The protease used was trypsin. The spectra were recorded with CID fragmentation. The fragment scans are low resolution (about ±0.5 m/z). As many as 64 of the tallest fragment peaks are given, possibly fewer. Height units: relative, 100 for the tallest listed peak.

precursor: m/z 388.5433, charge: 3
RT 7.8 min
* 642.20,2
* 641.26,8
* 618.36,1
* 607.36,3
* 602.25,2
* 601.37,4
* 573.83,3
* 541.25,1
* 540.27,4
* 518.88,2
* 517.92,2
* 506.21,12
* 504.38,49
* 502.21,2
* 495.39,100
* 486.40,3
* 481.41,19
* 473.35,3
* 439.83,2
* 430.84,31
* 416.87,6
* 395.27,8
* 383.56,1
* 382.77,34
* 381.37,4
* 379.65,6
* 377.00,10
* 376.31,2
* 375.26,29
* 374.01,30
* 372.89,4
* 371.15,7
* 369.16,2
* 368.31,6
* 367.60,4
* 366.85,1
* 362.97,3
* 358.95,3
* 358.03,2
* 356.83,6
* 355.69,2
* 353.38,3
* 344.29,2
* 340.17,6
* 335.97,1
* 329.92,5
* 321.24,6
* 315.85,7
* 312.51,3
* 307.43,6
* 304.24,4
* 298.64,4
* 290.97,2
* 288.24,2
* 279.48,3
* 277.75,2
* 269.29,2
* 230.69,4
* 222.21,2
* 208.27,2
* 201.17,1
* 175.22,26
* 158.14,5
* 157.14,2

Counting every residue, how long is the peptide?
It has 8 residues.

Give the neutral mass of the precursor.
By the relation M = (m/z − 1.00728) × 3, M is 1162.608 Da.

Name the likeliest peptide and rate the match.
{"[+229.1629]-RGNTMAER": 0.99}

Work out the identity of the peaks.
175.22 → y1
375.26 → y3
506.21 → y4
607.36 → y5
395.27 → b5++
430.84 → b6++
495.39 → b7++
382.77 → prec-H2O+++
376.31 → y3 iso1